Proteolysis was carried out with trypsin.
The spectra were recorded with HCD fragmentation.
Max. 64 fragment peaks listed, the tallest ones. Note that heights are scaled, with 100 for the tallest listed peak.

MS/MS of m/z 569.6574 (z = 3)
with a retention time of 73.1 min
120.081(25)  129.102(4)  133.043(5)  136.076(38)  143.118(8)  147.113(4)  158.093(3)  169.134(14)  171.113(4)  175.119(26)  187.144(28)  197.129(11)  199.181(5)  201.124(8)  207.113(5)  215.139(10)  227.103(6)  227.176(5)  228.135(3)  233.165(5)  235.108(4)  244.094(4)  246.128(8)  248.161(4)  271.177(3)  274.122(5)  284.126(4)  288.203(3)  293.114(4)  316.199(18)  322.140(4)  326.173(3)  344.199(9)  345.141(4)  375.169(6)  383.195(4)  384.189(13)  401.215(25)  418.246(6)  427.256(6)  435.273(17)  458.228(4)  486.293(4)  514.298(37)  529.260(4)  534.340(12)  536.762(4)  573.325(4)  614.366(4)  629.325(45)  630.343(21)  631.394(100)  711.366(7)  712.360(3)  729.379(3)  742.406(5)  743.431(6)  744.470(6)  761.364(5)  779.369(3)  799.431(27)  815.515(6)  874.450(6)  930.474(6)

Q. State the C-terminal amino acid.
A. Arginine, written R.

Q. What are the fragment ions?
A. {"120.08": "immonium F", "136.08": "immonium Y", "158.09": "y1-17", "175.12": "y1", "187.14": "a2", "197.13": "b2-18", "207.11": "int(YA-28)", "215.14": "b2", "228.14": "int(NL)", "235.11": "int(YA)", "244.09": "int(EN)", "271.18": "y2-17", "288.20": "y2", "316.20": "y5^2", "322.14": "int(ASY)", "326.17": "b3-18", "344.20": "int(PVF)", "345.14": "int(TEN)", "418.25": "y3-17", "435.27": "y3", "458.23": "b4", "534.34": "y4", "614.37": "y5-17", "631.39": "y5", "711.37": "b7-18", "729.38": "b7", "815.52": "y7"}

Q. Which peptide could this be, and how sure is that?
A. LTENLASYAIPVFIR
Estimated probability: 99%
Probably co-isolated: IIEAIYEMLGPEVTK/3 at m/z 569.31, with y1 147.11, b2 227.18, y2 248.16, b4 427.26, y5 573.33, y6 630.34, y7 743.43